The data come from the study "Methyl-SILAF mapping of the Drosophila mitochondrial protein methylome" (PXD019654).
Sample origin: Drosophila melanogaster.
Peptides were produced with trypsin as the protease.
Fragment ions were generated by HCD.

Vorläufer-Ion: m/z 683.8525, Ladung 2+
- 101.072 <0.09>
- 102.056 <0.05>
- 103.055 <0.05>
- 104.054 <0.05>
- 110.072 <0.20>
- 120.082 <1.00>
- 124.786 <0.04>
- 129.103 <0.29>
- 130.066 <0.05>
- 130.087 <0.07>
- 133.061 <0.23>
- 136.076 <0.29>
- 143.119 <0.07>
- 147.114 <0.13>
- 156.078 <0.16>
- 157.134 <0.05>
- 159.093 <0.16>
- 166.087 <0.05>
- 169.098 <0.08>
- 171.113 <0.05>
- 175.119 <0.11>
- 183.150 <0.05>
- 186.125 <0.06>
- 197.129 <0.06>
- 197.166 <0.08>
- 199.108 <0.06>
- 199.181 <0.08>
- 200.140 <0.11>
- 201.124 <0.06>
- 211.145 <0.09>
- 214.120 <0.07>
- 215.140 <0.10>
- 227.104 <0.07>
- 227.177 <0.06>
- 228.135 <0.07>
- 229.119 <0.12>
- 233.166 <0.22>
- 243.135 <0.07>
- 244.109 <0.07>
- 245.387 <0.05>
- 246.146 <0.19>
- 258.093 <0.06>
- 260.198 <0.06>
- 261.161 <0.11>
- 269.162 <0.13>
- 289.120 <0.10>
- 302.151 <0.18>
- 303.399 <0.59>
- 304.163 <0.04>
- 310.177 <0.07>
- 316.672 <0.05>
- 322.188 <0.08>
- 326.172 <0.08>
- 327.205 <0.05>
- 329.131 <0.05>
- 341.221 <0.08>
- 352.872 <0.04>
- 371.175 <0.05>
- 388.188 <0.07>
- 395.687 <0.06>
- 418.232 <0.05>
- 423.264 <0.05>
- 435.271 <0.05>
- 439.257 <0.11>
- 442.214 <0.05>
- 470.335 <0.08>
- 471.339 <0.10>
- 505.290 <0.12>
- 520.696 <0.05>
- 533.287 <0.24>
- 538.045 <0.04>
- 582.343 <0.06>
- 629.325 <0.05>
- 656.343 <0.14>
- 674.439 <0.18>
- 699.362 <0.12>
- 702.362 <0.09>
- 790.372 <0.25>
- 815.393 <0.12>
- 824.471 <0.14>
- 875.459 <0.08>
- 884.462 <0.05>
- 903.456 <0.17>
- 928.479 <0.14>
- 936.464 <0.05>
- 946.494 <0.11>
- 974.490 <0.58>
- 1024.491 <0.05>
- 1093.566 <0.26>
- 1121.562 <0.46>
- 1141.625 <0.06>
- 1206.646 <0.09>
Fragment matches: [(133.061, "y1"), (246.146, "y2"), (533.287, "b4"), (790.372, "b6"), (395.687, "b6++"), (903.456, "b7"), (974.490, "b8"), (1121.562, "b9"), (228.135, "y2-H2O"), (229.119, "y2-NH3"), (505.290, "a4"), (875.459, "a7"), (946.494, "a8"), (1093.566, "a9"), (371.175, "internal-PC(+57.02)L"), (442.214, "internal-PC(+57.02)LA"), (120.082, "immonium F"), (136.076, "immonium Y")]
Possible sequences:
* RYNVPC(+57.02)LAFIN (0.99)
Modified residues: carbamidomethylation on C6; Calculated monoisotopic mass: 1365.6863 Da; Precursor mass error: +3.0 ppm; Share of listed intensity explained: 39%; Cleavages seen: 6 of 10; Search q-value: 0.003; From protein: Elongation factor G, mitochondrial (mEFG1, Q9VM33); Position in protein: 160-170